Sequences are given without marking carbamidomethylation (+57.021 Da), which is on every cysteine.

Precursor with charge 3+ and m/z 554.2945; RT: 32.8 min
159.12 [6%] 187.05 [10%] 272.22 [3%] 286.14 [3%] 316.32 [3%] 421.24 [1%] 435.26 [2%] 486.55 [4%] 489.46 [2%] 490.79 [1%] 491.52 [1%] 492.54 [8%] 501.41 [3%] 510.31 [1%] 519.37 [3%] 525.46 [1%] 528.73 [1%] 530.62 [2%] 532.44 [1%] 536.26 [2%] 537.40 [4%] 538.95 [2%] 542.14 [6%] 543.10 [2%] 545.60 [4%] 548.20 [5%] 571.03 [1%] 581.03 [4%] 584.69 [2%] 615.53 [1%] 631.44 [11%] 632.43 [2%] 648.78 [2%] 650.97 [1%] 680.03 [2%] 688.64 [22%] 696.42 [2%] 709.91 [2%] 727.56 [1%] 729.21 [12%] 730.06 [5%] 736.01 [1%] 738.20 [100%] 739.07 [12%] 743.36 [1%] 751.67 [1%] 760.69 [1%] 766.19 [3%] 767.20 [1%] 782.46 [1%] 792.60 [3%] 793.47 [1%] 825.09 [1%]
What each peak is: a2 at 159.12, b2 at 187.05, b3 at 286.14, b5 at 501.41, y9^2 at 537.40, y10^2 at 581.03, y11^2 at 631.44, y12^2 at 688.64, y13-18^2 or y13-17^2 at 729.21, y13^2 at 738.20
ID: SVVNTSYQGNIHLTK 99%
Modified residues: none
Chemical formula: C72H117N21O24
Share of listed intensity explained: 63%
Measured neutral mass: 1659.862 Da

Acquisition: Sample: Cutibacterium granulosum DSM 20700. The proteins underwent trypsin digestion. MS instrument: Orbitrap Fusion Lumos | fragmentation: CID. The fragment scans are low resolution (about ±0.5 m/z).